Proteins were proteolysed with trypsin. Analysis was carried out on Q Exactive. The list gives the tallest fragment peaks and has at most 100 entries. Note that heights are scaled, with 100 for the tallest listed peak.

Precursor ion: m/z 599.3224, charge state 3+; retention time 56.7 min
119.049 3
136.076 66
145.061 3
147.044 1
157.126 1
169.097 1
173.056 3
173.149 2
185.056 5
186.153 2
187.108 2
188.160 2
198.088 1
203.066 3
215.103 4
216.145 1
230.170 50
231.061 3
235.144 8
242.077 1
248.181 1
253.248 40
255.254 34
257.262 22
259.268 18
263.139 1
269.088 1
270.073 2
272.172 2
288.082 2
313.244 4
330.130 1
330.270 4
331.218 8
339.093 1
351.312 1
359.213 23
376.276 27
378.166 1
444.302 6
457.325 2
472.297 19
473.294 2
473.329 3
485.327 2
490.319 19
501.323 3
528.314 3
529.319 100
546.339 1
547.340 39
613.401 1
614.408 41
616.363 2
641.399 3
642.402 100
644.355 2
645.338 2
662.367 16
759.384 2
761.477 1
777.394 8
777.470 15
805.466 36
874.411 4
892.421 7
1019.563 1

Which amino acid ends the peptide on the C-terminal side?
K, lysine.

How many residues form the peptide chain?
Peptide length = 12 residues.

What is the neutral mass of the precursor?
Taking the proton mass 1.00728 off the m/z and then multiplying by 3 gives 1794.945 Da.

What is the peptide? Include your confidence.
[+229.1629]-ELGLYVDDN[+0.9840]GNK[+229.1629] [99%]

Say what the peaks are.
529.319 = b3, 642.402 = b4, 136.076 = Imm-Y, 230.170 = tag ion, 614.408 = a4, 547.340 = y3, 805.466 = b5, 376.276 = y1, 359.213 = b1, 490.319 = y2, 472.297 = b2, 662.367 = y4, 777.470 = a5, 331.218 = a1, 235.144 = int(YV-CO), 777.394 = y5, 892.421 = y6, 444.302 = a2, 215.103 = int(VD), 874.411 = y6-H2O, 231.061 = int(DD), 203.066 = int(DD-CO), 145.061 = int(N[+0.9840]G-CO), 173.056 = int(N[+0.9840]G), 501.323 = a3, 645.338 = y4-NH3, 187.108 = int(VD-CO), 288.082 = int(DN[+0.9840]G), 759.384 = y5-H2O, 473.294 = y2-NH3, 644.355 = y4-H2O, 1019.563 = b7, 263.139 = int(YV), 378.166 = int(YVD), 330.130 = int(VDD)

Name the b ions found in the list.
b1, b2, b3, b4, b5 and b7.